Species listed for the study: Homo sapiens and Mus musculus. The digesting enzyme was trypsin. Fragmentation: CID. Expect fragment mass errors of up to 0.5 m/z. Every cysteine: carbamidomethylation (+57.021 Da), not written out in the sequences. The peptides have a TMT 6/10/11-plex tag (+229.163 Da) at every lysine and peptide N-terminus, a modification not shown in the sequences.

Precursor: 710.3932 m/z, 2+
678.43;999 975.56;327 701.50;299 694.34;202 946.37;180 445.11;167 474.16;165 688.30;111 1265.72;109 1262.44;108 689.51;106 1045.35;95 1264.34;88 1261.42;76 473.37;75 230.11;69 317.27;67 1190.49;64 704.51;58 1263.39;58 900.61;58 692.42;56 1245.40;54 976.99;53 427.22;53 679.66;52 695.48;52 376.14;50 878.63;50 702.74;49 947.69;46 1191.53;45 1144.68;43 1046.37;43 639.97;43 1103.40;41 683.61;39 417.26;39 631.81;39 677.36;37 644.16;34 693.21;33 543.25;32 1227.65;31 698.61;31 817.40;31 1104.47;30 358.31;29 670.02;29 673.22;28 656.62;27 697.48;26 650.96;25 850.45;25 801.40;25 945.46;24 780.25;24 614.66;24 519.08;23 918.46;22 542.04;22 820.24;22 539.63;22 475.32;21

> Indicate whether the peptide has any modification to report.
None to report.

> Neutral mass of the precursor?
Using (m/z − 1.00728) × 2, the mass is 1418.772 Da.

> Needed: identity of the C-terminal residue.
Arginine, written R.

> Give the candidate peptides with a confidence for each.
1) SQPFQEVVTR (0.99)

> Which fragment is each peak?
474.16 is y4 | 975.56 is y8 | 1103.40 is y9 | 317.27 is b1 | 445.11 is b2 | 817.40 is b5 | 946.37 is b6 | 1045.35 is b7 | 1144.68 is b8 | 427.22 is b2-H2O | 1227.65 is b9-H2O | 417.26 is a2 | 701.50 is p-H2O++ | 475.32 is y4 13C | 1046.37 is b7 13C | 1104.47 is y9 13C

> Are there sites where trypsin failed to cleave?
It has none.

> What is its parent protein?
FYVE, RhoGEF and PH domain-containing protein 2 (Fgd2, Q8BY35, Mus musculus), residues 217 to 226.

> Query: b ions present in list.
b1, b2, b5, b6, b7 and b8.